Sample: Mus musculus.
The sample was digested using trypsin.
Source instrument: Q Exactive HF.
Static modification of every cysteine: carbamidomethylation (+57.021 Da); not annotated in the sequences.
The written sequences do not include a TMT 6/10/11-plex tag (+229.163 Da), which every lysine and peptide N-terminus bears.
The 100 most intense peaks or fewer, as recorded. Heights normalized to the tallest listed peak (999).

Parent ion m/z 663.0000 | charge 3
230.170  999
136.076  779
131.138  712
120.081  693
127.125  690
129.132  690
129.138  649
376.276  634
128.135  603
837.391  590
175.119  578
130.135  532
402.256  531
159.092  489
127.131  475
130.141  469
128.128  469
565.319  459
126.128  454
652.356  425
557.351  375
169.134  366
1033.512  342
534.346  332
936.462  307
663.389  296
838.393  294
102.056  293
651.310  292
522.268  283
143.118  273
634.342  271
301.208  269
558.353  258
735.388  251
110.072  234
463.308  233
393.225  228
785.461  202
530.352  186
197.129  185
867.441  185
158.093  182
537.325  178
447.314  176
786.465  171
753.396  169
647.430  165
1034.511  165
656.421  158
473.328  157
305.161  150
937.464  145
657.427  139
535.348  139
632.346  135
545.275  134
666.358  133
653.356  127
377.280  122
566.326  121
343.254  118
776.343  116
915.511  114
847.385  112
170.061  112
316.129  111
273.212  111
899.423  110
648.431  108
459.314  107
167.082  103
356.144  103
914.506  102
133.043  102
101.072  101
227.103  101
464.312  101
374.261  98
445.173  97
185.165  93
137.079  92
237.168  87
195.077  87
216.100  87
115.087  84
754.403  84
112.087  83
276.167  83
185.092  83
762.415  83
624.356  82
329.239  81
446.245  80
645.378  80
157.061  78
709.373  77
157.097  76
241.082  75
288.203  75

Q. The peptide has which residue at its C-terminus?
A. The residue is arginine (R).

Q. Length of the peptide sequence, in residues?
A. Number of residues: 15.

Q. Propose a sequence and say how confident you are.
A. ATYSTNSPVWEEAFR (prob. 99%)

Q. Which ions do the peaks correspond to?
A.
230.170 → whole tag
136.076 → Y immonium
131.138 → tag reporter
120.081 → F immonium
127.125 → tag reporter
129.132 → tag reporter
129.138 → tag reporter
128.135 → tag reporter
837.391 → y6
175.119 → y1
130.135 → tag reporter
402.256 → b2
159.092 → W immonium
127.131 → tag reporter
130.141 → tag reporter
128.128 → tag reporter
565.319 → b3
126.128 → tag reporter
652.356 → b4
169.134 → int(PV-CO)
1033.512 → y8
936.462 → y7
838.393 → y6+i
102.056 → E immonium
651.310 → y5
522.268 → y4
634.342 → b4-H2O
301.208 → b1
735.388 → b5-H2O
393.225 → y3
197.129 → int(PV)
867.441 → b6
158.093 → y1-NH3
537.325 → a3
753.396 → b5
1034.511 → y8+i
305.161 → y2-NH3
937.464 → y7+i
653.356 → b4+i
566.326 → b3+i
316.129 → int(WE)
273.212 → a1
167.082 → int(SP-H2O)
374.261 → a2
445.173 → int(WEE)
137.079 → Y immonium+i
216.100 → int(TN)
754.403 → b5+i
112.087 → R-NH3 immonium
185.092 → int(SP)
624.356 → a4
157.097 → int(SP-CO)
Probable second peptide in the scan: LVDVEEM(ox)NYLASK (3+), giving y1 376.276, y2 463.308, y3 534.346, b3 557.351, y4 647.430, b4 656.421, b5 785.461, b6 914.506